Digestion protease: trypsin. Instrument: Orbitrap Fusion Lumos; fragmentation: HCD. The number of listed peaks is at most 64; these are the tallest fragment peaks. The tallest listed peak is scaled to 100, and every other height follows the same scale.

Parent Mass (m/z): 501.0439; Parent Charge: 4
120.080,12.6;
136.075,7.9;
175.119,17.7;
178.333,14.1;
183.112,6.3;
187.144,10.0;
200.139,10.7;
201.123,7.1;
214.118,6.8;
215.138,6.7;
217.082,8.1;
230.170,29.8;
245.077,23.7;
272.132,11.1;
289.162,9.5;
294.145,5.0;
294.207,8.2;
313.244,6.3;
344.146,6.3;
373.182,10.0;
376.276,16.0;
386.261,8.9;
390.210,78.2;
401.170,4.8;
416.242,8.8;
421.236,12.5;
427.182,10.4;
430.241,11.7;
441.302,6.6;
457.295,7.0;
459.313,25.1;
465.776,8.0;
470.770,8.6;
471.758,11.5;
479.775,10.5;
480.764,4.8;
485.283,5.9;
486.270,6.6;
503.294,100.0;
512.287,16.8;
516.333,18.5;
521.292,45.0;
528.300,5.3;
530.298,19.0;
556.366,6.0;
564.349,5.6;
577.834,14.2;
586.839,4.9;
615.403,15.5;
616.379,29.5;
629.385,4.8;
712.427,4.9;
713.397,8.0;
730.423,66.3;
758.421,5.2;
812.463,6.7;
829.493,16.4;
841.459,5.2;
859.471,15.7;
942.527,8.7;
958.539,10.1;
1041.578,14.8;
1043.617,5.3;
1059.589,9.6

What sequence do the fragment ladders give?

The precursor sits at m/z 501.0439 with charge 4+, so the neutral mass is 2000.146 Da.

y ladder (C-terminus first), start = water + proton (19.018):
y1 175.119: +156.101 = R
y2 289.162: +114.043 = N
y3 390.210: +101.048 = T
y4 503.294: +113.084 = L/I
y5 616.379: +113.085 = L/I
y7 829.493: +213.114 = a mass that would fit G + R, or N + V
y9 1043.617: +214.124 = a mass that would fit L/I + T
Gap between the last y ion and the whole peptide (MH+): 957.54 = a gap that this step does not resolve

b ladder (N-terminus first), start = proton (1.007):
b2 459.313: +458.306 = a mass that would fit K(+229.16) + T
b3 516.333: +57.020 = G
b4 615.403: +99.070 = V
b5 730.423: +115.020 = D
b6 859.471: +129.048 = E
b7 958.539: +99.068 = V
b8 1059.589: +101.050 = T

b 1059.589 plus y 829.493 differs from the neutral mass plus two protons by 113.08 = L/I

So far the sequence reads {458.306}GVDEVTL{213.114}LLTNR, with masses in place of the unread parts. Any L could be I.

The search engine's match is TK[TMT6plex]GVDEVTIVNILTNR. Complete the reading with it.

458.306 = TK[TMT6plex] (calculated 458.306)
213.114 = VN (calculated 213.111)
Peptide mass: 2000.147 Da (calculated).

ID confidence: 0.99
Peak labels: 175.119: y_1 | 289.162: y_2 | 390.210: y_3 | 503.294: y_4 | 616.379: y_5 | 829.493: y_7 | 1043.617: y_9 | 459.313: b_2 | 516.333: b_3 | 615.403: b_4 | 730.423: b_5 | 859.471: b_6 | 430.241: b_6²⁺ | 958.539: b_7 | 479.775: b_7²⁺ | 1059.589: b_8 | 530.298: b_8²⁺ | 586.839: b_9²⁺ | 272.132: y_2-NH3 | 373.182: y_3-NH3 | 485.283: y_4-H2O | 486.270: y_4-NH3 | 812.463: y_7-NH3 | 441.302: b_2-H2O | 712.427: b_5-H2O | 713.397: b_5-NH3 | 841.459: b_6-H2O | 421.236: b_6-H2O²⁺ | 470.770: b_7-H2O²⁺ | 1041.578: b_8-H2O | 521.292: b_8-H2O²⁺ | 577.834: b_9-H2O²⁺ | 183.112: internal VT-H2O | 187.144: internal TI-CO | 201.123: internal VT | 214.118: internal VN | 215.138: internal TI | 217.082: internal DE-CO | 245.077: internal DE | 344.146: internal VDE | 629.385: internal K[TMT6plex]GVD | 230.170: tag ion